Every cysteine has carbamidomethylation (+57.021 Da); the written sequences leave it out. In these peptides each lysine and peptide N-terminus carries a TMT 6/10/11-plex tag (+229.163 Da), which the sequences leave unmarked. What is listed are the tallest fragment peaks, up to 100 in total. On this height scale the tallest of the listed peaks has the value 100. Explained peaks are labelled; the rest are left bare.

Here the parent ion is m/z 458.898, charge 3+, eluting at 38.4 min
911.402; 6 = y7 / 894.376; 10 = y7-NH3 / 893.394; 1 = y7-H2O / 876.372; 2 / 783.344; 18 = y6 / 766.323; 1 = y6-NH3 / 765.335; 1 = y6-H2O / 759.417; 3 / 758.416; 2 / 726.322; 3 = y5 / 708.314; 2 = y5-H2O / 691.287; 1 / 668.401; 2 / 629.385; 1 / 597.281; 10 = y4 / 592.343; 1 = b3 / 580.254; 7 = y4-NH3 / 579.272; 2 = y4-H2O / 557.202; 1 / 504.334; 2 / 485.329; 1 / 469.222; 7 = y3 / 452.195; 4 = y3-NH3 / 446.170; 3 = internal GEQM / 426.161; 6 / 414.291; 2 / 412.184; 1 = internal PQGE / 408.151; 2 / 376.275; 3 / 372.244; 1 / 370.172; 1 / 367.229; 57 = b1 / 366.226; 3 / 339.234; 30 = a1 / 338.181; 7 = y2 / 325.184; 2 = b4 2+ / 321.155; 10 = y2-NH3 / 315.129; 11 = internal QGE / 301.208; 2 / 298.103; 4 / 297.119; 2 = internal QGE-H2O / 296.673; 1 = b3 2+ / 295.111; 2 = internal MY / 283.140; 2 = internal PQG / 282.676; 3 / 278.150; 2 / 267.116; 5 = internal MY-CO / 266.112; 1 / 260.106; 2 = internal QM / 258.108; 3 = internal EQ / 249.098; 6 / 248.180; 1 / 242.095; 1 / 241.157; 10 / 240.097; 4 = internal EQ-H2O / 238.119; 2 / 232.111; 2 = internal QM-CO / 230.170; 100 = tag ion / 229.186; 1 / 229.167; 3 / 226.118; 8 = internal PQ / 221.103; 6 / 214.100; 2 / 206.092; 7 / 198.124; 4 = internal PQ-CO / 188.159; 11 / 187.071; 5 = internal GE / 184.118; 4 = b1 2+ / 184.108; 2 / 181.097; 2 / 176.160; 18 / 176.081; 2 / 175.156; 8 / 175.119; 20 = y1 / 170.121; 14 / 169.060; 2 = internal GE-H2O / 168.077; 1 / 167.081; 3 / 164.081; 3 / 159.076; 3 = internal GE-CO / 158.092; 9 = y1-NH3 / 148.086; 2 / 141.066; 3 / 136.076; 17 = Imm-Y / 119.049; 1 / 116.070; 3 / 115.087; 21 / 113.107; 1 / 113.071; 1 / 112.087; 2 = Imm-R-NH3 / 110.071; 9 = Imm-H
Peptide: HPQGEQMYR
Posterior probability: 0.99
Alternative assignments: -
Chemical formula: C56[13C]4H92N17[15N]O17S | Monoisotopic mass: 1373.6713 Da | Intensity explained: 69% | Bonds covered: 8 of 8 | Residues the ladder does not order: none

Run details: The sample material stems from Homo sapiens. Recorded for this sample: strain: KKU-213; material: biliary tract cancer cells; extract: whole proteome. The digesting enzyme was trypsin. Note that the instrument was Q Exactive.